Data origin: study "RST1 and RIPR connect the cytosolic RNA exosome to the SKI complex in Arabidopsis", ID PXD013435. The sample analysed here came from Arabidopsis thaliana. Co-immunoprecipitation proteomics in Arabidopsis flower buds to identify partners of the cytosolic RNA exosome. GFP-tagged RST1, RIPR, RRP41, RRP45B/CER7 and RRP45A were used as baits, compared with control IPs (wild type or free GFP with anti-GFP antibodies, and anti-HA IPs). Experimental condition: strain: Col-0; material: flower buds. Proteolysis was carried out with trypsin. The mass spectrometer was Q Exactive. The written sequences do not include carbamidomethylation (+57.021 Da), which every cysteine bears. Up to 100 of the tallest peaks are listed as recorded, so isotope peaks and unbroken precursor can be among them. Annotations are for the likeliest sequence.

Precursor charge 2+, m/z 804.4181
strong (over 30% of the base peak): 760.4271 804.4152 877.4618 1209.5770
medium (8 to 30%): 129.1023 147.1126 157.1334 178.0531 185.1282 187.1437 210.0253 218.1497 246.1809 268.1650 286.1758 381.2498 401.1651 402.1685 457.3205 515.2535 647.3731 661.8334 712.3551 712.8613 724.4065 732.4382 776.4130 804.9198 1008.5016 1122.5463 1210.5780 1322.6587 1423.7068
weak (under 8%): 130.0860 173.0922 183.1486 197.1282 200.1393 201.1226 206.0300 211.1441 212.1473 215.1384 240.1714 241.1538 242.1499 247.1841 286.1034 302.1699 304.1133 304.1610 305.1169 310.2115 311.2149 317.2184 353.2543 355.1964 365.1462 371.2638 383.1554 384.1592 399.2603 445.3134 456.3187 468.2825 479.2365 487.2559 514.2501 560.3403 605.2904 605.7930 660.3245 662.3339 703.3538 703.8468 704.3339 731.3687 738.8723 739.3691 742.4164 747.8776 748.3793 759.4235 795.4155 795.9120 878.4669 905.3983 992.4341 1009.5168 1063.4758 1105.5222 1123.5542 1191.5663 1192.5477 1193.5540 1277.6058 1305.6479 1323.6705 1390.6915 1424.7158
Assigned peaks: 147.1126 y1 | 218.1497 y2 | 317.2184 y3 | 445.3134 y4 | 560.3403 y5 | 647.3731 y6 | 776.4130 y7 | 877.4618 y8 | 1008.5016 y9 | 1122.5463 y10 | 1209.5770 y11 | 605.2904 y11(2+) | 1322.6587 y12 | 661.8334 y12(2+) | 1423.7068 y13 | 712.3551 y13(2+) | 747.8776 y14(2+) | 185.1282 b2 | 286.1758 b3 | 399.2603 b4 | 731.3687 b7 | 1390.6915 b13 | 129.1023 y1-H2O | 130.0860 y1-NH3 | 200.1393 y2-H2O | 201.1226 y2-NH3 | 1105.5222 y10-NH3 | 1191.5663 y11-H2O | 1192.5477 y11-NH3 | 703.3538 y13-H2O(2+) | 703.8468 y13-NH3(2+) | 738.8723 y14-H2O(2+) | 268.1650 b3-H2O | 381.2498 b4-H2O | 468.2825 b5-H2O | 157.1334 a2 | 371.2638 a4 | 795.4155 prec-H2O(2+) | 804.4152 prec(2+) | 173.0922 int. AT | 187.1437 int. TL-CO | 197.1282 int. TL-H2O | 215.1384 int. TL | 302.1699 int. TLS | 605.7930 y11(2+) 13C | 662.3339 y12(2+) 13C | 712.8613 y13(2+) 13C | 739.3691 y14-H2O(2+) 13C | 748.3793 y14(2+) 13C | 795.9120 prec-H2O(2+) 13C | 804.9198 prec(2+) 13C | 878.4669 y8 13C | 1123.5542 y10 13C | 1193.5540 y11-NH3 13C | 1210.5780 y11 13C | 1323.6705 y12 13C | 1424.7158 y13 13C
Peptide: IATLSNMTESDKVAK, probability 99%
Mods: none
Molecular formula: C67H118N18O25S
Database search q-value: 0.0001
Residues whose order the peaks leave open: none